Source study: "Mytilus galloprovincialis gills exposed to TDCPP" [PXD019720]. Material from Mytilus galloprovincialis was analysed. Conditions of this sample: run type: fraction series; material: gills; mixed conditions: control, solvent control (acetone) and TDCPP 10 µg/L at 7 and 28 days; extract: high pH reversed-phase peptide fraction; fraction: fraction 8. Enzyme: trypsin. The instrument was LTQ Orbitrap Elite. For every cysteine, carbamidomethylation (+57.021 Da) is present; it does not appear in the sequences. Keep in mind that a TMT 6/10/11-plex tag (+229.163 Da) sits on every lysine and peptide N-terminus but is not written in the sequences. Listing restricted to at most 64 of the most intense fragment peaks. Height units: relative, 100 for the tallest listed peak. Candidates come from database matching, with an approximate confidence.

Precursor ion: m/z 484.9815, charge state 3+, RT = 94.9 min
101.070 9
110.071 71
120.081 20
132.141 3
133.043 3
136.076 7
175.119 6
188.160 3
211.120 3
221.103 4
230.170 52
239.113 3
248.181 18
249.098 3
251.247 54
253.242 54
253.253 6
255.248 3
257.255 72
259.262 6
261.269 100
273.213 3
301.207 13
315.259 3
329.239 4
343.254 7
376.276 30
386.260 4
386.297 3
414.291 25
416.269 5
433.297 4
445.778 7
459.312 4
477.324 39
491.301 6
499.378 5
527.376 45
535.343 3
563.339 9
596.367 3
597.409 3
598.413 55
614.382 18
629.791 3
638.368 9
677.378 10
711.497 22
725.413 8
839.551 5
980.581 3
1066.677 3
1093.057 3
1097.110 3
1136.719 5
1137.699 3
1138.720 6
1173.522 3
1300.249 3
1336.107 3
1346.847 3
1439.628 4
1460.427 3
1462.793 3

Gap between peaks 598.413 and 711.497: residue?
Difference 113.084, in line with leucine or isoleucine (L/I) (residue mass 113.084).

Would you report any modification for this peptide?
No.

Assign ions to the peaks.
376.276 y1, 477.324 y2, 614.382 y3, 301.207 b1, 414.291 b2, 527.376 b3, 598.413 b4, 711.497 b5, 839.551 b6, 459.312 y2-H2O, 596.367 y3-H2O, 725.413 y4-NH3, 273.213 a1, 386.297 a2, 499.378 a3, 101.070 immonium Q, 110.071 immonium H, 230.170 intact tag

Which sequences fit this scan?
ALLALQHTK
Match confidence: 99%

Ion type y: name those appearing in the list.
y1, y2 and y3.